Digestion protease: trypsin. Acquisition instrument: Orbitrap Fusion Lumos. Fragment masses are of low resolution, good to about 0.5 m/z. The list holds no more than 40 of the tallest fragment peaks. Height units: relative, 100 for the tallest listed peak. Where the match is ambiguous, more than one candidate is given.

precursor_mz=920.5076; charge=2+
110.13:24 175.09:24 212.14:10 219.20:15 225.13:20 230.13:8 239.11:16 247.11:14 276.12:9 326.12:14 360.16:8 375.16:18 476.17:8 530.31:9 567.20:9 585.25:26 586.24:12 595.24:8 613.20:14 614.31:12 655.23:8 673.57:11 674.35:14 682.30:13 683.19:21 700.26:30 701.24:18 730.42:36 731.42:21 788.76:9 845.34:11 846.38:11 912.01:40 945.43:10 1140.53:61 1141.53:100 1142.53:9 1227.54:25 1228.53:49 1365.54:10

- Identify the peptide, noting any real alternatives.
  VFQTHSPVVDSIAVK(cam)R
Reliability: 0.90
Other possibilities: none found

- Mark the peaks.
  110.13 is Imm-H | 175.09 is y1+ | 219.20 is a2+ | 247.11 is b2+ | 360.16 is y2+ | 375.16 is b3+ | 476.17 is b4+ | 530.31 is y4+ | 585.25 is a5+ | 595.24 is b5-H2O+ | 613.20 is b5+ | 682.30 is b6-H2O+ | 683.19 is b6-NH3+ | 700.26 is b6+ | 730.42 is y6+ | 731.42 is y6+ iso1 | 845.34 is y7+ | 1140.53 is y10+ | 1227.54 is y11+

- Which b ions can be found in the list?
  b2, b3, b4, b5 and b6.

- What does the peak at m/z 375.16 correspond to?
  Peak m/z 375.16 -> b3+: the first 3 residues (VFQ), charge 1+.

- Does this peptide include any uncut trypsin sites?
  None.